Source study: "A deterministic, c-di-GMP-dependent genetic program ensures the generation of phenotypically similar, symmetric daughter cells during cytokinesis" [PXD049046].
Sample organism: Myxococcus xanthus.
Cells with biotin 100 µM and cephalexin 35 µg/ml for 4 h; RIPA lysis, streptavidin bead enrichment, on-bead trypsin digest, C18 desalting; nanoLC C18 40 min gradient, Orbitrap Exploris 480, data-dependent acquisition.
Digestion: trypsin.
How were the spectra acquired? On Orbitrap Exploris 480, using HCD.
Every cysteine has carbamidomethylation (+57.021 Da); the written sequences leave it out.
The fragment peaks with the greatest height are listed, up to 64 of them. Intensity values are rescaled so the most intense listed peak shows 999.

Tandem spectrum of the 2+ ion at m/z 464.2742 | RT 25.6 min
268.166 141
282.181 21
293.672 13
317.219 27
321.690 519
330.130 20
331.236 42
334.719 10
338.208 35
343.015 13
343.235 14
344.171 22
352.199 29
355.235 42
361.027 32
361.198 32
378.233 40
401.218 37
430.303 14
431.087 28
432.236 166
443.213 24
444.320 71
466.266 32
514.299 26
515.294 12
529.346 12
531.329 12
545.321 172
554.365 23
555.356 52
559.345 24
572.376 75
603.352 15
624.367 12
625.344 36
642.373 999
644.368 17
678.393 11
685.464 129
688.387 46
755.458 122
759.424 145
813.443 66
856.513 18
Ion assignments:
| m/z | ion |
|---|---|
| 361.20 | y2 |
| 432.24 | y3 |
| 545.32 | y4 |
| 642.37 | y5 |
| 321.69 | y5^2 |
| 755.46 | y6 |
| 378.23 | y6^2 |
| 856.51 | y7 |
| 344.17 | y2-17 |
| 625.34 | y5-17 |
| 268.17 | b3-18 |
| 282.18 | internal PLA |
Match: ATLPLAWR (prob. 99%)
Modified residues: none; Chemical formula: C44H70N12O10; Calculated mass: 926.5338 Da; Error: +0.1 ppm; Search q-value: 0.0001; Measured neutral mass: 926.534 Da; Order not shown by the fragments: W7-R8
Apparently also in the isolation window: GLAEEILGK, charge 2, m/z 465.27; its peaks: y3 317.22, y4 430.30, y5 559.35, y6 688.39, y7 759.42